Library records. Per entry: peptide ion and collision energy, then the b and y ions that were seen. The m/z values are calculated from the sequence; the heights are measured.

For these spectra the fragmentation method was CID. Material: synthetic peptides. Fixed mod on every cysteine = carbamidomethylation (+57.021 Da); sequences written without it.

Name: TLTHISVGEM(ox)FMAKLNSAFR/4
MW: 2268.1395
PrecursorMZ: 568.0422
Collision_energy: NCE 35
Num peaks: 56
175.119 1 y_1
197.116 1 y_3 2+
215.139 6 b_2
227.126 3 b_4 2+
279.164 1 y_7 3+
297.653 1 y_5 2+
316.187 3 b_3
322.187 4 y_2
327.184 2 b_6 2+
346.524 1 y_9 3+
354.195 2 y_6 2+
376.719 2 b_7 2+
393.224 3 y_3
395.546 7 y_10 3+
405.229 2 b_8 2+
418.243 7 y_7 2+
444.558 30 y_11 3+
453.761 21 y_8 2+
480.257 7 y_4
487.572 6 y_12 3+
506.579 17 y_13 3+
519.282 50 y_9 2+
521.595 4 b_14 3+
539.602 11 y_14 3+
543.268 25 b_10 2+
559.290 41 b_15 3+
592.816 100 y_10 2+
594.299 21 y_5
597.304 3 b_16 3+
606.308 4 y_16 3+
616.803 15 b_11 2+
649.994 2 b_18 3+
651.994 3 y_17 3+
653.362 8 b_6
666.334 30 y_11 2+
682.323 3 b_12 2+
707.383 6 y_6
717.841 4 b_13 2+
723.371 7 y_19 3+
730.855 7 y_12 2+
752.430 15 b_7
759.366 23 y_13 2+
781.889 3 b_14 2+
809.452 10 b_8
835.478 1 y_7
852.416 6 y_15 2+
895.452 2 b_16 2+
906.516 1 y_8
908.958 4 y_16 2+
938.494 12 b_9
974.487 1 b_18 2+
977.487 1 y_17 2+
1037.556 1 y_9
1048.021 1 b_19 2+
1085.530 3 b_10
1232.598 1 b_11

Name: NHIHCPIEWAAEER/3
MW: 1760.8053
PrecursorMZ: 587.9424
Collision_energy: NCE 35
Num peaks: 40
175.119 3 y_1
183.100 4 b_3 2+
217.106 1 y_3 2+
252.109 8 b_2
288.143 2 y_5 2+
304.162 17 y_2
331.645 12 b_5 2+
365.193 7 b_3
380.171 8 b_6 2+
381.182 11 y_6 2+
433.204 15 y_3
436.713 37 b_7 2+
445.704 11 y_7 2+
501.235 100 b_8 2+
502.246 26 y_8 2+
502.252 26 b_4
504.241 69 y_4
550.772 37 y_9 2+
575.278 51 y_5
594.274 22 b_9 2+
629.793 66 b_10 2+
630.788 34 y_10 2+
662.283 26 b_5
665.311 17 b_11 2+
699.317 5 y_11 2+
729.833 20 b_12 2+
755.859 24 y_12 2+
759.336 6 b_6
761.358 71 y_6
794.354 6 b_13 2+
824.388 2 y_13 2+
872.420 15 b_7
890.400 54 y_7
1001.462 15 b_8
1003.484 6 y_8
1100.537 6 y_9
1187.542 1 b_9
1258.579 1 b_10
1260.568 1 y_10
1329.616 1 b_11

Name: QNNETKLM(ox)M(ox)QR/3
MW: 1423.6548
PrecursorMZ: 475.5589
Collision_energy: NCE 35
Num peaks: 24
152.092 1 y_2 2+
175.119 7 y_1
243.109 9 b_2
299.128 12 y_4 2+
303.178 19 y_2
355.670 56 y_5 2+
357.152 4 b_3
358.172 2 b_6 2+
414.714 3 b_7 2+
419.717 100 y_6 2+
450.213 25 y_3
486.194 6 b_4
488.232 1 b_8 2+
534.762 78 y_8 2+
561.750 9 b_9 2+
587.242 5 b_5
591.784 71 y_9 2+
597.248 37 y_4
625.779 5 b_10 2+
648.805 32 y_10 2+
710.332 22 y_5
715.337 2 b_6
838.427 2 y_6
939.475 1 y_7

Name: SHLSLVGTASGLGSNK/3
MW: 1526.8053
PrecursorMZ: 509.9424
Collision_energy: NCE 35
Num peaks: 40
169.595 1 b_3 2+
203.108 2 y_4 2+
213.111 5 b_4 2+
225.098 5 b_2
259.650 2 y_5 2+
261.156 8 y_2
288.161 6 y_6 2+
319.187 3 b_6 2+
331.677 11 y_7 2+
338.182 25 b_3
347.698 6 b_7 2+
348.188 15 y_3
367.196 9 y_8 2+
398.222 14 b_8 2+
405.209 43 y_4
425.214 65 b_4
433.740 40 b_9 2+
446.230 17 y_10 2+
477.256 41 b_10 2+
518.293 12 y_5
538.298 6 b_5
552.306 1 y_12 2+
562.309 53 b_12 2+
575.315 34 y_6
590.820 22 b_13 2+
634.336 100 b_14 2+
637.367 20 b_6
652.364 3 y_14 2+
662.347 66 y_7
691.357 13 b_15 2+
694.388 3 b_7
720.894 2 y_15 2+
733.384 8 y_8
795.436 6 b_8
834.432 5 y_9
866.473 4 b_9
891.453 3 y_10
1010.527 1 b_11
1103.605 1 y_12
1123.611 1 b_12

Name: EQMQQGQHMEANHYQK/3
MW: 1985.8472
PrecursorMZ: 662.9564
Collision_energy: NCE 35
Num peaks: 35
258.108 6 b_2
275.171 1 y_2
288.150 2 y_4 2+
345.172 1 y_5 2+
380.690 4 y_6 2+
389.149 3 b_3
438.235 4 y_3
445.212 2 y_7 2+
510.732 5 y_8 2+
517.208 3 b_4
549.726 2 b_9 2+
575.294 6 y_4
579.261 31 y_9 2+
614.248 12 b_10 2+
643.291 7 y_10 2+
645.266 37 b_5
649.766 5 b_11 2+
671.802 100 y_11 2+
689.337 4 y_5
702.288 1 b_6
735.831 71 y_12 2+
760.374 8 y_6
799.860 41 y_13 2+
830.346 1 b_7
856.849 3 b_14 2+
865.380 77 y_14 2+
889.416 4 y_7
920.878 13 b_15 2+
929.410 1 y_15 2+
967.405 1 b_8
1020.457 2 y_8
1098.446 1 b_9
1157.516 1 y_9
1227.488 1 b_10
1412.568 1 b_12

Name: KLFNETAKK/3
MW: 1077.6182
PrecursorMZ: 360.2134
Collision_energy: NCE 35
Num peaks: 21
138.108 1 y_2 2+
147.113 15 y_1
195.131 1 b_3 2+
224.150 19 y_4 2+
242.186 10 b_2
252.152 4 b_4 2+
275.208 7 y_2
316.674 18 b_5 2+
346.245 57 y_3
367.198 4 b_6 2+
389.255 5 b_3
402.716 11 b_7 2+
419.227 30 y_7 2+
447.293 29 y_4
466.764 30 b_8 2+
475.769 100 y_8 2+
503.298 8 b_4
576.335 1 y_5
632.340 6 b_5
690.378 1 y_6
804.425 3 b_7

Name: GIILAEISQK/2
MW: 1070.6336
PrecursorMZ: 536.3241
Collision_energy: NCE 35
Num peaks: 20
171.113 5 b_2
275.171 13 y_2
284.197 49 b_3
338.187 1 y_6 2+
362.203 77 y_3
394.729 2 y_7 2+
397.281 47 b_4
451.271 67 y_8 2+
468.318 36 b_5
475.287 22 y_4
507.813 24 y_9 2+
597.361 25 b_6
604.330 47 y_5
675.367 100 y_6
710.445 76 b_7
788.451 74 y_7
797.477 28 b_8
901.535 31 y_8
925.535 23 b_9
1014.619 1 y_9

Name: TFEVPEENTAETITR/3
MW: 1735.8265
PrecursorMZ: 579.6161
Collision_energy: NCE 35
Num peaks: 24
175.119 2 y_1
195.129 1 y_3 2+
249.123 99 b_2
276.167 5 y_2
345.693 1 y_6 2+
378.166 62 b_3
389.251 3 y_3
396.217 1 y_7 2+
453.238 2 y_8 2+
477.234 100 b_4
490.298 21 y_4
574.287 4 b_5
619.341 16 y_5
630.807 30 y_11 2+
690.378 7 y_6
703.330 5 b_6
791.426 1 y_7
818.397 7 y_14 2+
832.372 4 b_7
905.469 1 y_8
946.415 5 b_8
1047.463 1 b_9
1118.500 1 b_10
1247.543 1 b_11

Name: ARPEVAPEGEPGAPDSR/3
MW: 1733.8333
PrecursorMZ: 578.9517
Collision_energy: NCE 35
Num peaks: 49
175.119 1 y_1
189.093 1 y_3 2+
227.624 1 b_4 2+
228.146 1 b_2
237.619 2 y_4 2+
262.151 13 y_2
273.138 1 y_5 2+
277.158 1 b_5 2+
301.648 1 y_6 2+
312.677 1 b_6 2+
325.198 1 b_3
350.175 100 y_7 2+
361.203 1 b_7 2+
377.178 1 y_3
414.696 2 y_8 2+
425.725 1 b_8 2+
443.207 3 y_9 2+
454.235 5 b_9 2+
454.241 5 b_4
474.231 16 y_4
507.728 1 y_10 2+
518.757 1 b_10 2+
545.268 4 y_5
553.309 6 b_5
556.254 34 y_11 2+
567.283 6 b_11 2+
591.773 5 y_12 2+
595.794 3 b_12 2+
602.289 7 y_6
624.346 23 b_6
631.312 20 b_13 2+
641.307 1 y_13 2+
679.839 1 b_14 2+
699.342 60 y_7
705.828 1 y_14 2+
721.399 1 b_7
737.352 3 b_15 2+
754.355 3 y_15 2+
828.385 1 y_8
832.405 1 y_16 2+
850.442 6 b_8
885.406 2 y_9
907.463 2 b_9
1014.449 1 y_10
1036.506 40 b_10
1111.501 1 y_11
1182.539 1 y_12
1190.580 1 b_12
1261.617 1 b_13

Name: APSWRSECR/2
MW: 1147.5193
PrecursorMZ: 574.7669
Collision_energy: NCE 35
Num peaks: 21
169.097 1 b_2
175.119 6 y_1
256.129 2 b_3
276.116 1 y_4 2+
335.150 100 y_2
343.174 1 b_6 2+
354.166 1 y_5 2+
442.208 2 b_4
447.206 6 y_6 2+
464.192 4 y_3
487.711 2 b_8 2+
490.722 8 y_7 2+
539.248 10 y_8 2+
551.224 25 y_4
598.310 7 b_5
685.342 4 b_6
707.325 1 y_5
814.384 94 b_7
893.405 1 y_6
974.415 7 b_8
980.437 1 y_7

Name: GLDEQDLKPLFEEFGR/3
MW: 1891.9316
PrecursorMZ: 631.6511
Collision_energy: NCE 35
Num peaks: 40
190.108 1 y_3 2+
232.140 2 y_2
254.629 1 y_4 2+
286.140 4 b_3
319.151 1 y_5 2+
379.209 8 y_3
392.685 5 y_6 2+
415.182 5 b_4
449.227 1 y_7 2+
450.227 3 b_8 2+
497.753 61 y_8 2+
508.251 13 y_4
543.241 7 b_5
555.295 5 b_10 2+
561.801 33 y_9 2+
618.343 13 y_10 2+
637.294 12 y_5
658.268 6 b_6
675.856 35 y_11 2+
693.351 5 b_12 2+
739.886 37 y_12 2+
757.872 3 b_13 2+
771.352 21 b_7
784.362 17 y_6
804.407 24 y_13 2+
831.406 2 b_14 2+
859.917 1 b_15 2+
861.920 100 y_14 2+
897.446 2 y_7
899.447 17 b_8
918.462 1 y_15 2+
994.499 13 y_8
996.500 1 b_9
1109.584 4 b_10
1122.594 1 y_9
1235.678 1 y_10
1256.652 1 b_11
1350.705 1 y_11
1385.695 1 b_12
1478.764 1 y_12

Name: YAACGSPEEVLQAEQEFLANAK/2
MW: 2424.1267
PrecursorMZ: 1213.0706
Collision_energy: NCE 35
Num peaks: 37
403.230 13 y_4
466.175 3 b_4
516.314 15 y_5
523.197 2 b_5
610.229 12 b_6
663.382 21 y_6
681.357 1 y_12 2+
707.282 1 b_7
792.425 18 y_7
795.412 1 y_14 2+
836.324 5 b_8
908.460 16 y_16 2+
920.484 29 y_8
951.976 3 y_17 2+
965.367 10 b_9
980.487 2 y_18 2+
1049.526 55 y_9
1060.502 20 y_19 2+
1064.435 27 b_10
1096.020 37 y_20 2+
1120.563 92 y_10
1131.539 7 y_21 2+
1177.519 29 b_11
1248.622 58 y_11
1305.578 22 b_12
1361.706 100 y_12
1376.615 15 b_13
1460.774 34 y_13
1505.658 10 b_14
1589.817 17 y_14
1633.716 5 b_15
1718.859 5 y_15
1762.759 7 b_16
1815.912 88 y_16
1902.944 7 y_17
1909.827 6 b_17
1959.966 12 y_18

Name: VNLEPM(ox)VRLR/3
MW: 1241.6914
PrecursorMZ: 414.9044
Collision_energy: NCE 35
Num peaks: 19
175.119 2 y_1
214.119 17 b_2
222.656 1 y_3 2+
272.190 1 y_4 2+
288.203 1 y_2
327.203 7 b_3
394.234 63 y_6 2+
444.304 1 y_3
456.245 7 b_4
458.755 22 y_7 2+
478.255 1 b_8 2+
515.297 100 y_8 2+
534.797 1 b_9 2+
543.373 1 y_4
553.298 3 b_5
572.319 32 y_9 2+
690.408 1 y_5
700.333 1 b_6
787.461 1 y_6